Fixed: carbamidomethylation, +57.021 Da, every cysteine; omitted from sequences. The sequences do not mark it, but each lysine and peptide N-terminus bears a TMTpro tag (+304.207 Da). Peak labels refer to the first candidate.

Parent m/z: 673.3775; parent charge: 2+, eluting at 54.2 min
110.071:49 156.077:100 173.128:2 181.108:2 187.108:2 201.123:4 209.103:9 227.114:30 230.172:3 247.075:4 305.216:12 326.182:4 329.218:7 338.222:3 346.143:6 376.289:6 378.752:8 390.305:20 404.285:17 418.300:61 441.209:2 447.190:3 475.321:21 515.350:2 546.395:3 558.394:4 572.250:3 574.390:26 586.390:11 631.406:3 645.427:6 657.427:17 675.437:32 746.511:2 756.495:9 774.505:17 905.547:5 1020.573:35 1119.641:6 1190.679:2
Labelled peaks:
m/z 156.077: y1 +H
m/z 227.114: y2 +A
m/z 326.182: y3 +V
m/z 441.209: y4 +D
m/z 572.250: y5 +M
m/z 404.285: b1 +V
m/z 475.321: b2 +A
m/z 574.390: b3 +V
m/z 675.437: b4 +T
m/z 774.505: b5 +V
m/z 905.547: b6 +M
m/z 1020.573: b7 +D
m/z 1119.641: b8 +V
m/z 1190.679: b9 +A
m/z 209.103: y2-H2O
m/z 657.427: b4-H2O
m/z 756.495: b5-H2O
m/z 376.289: a1
m/z 546.395: a3
m/z 746.511: a5
m/z 173.128: internal-VT-CO
m/z 201.123: internal-VT
m/z 247.075: internal-MD
m/z 346.143: internal-VMD
m/z 447.190: internal-TVMD
m/z 110.071: imm H
m/z 305.216: intact tag
First choice: VAVTVMDVAH
ID confidence: 0.99
Other contenders: none
Formula: C53[13C]7H101N13[15N]2O17S | Intensity explained: 76% | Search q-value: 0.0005 | From protein: RRP12-like protein (RRP12, Q5JTH9) | Taxon: Homo sapiens

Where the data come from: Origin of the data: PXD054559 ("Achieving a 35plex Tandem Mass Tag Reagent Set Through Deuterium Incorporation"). The biological source of the sample is Homo sapiens. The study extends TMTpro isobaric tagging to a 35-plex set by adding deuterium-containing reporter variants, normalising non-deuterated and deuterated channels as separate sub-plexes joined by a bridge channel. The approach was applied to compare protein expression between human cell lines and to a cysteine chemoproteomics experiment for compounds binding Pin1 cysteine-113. Conditions of this sample: material: cells. Proteolysis was carried out with trypsin. Spectra were acquired by HCD fragmentation.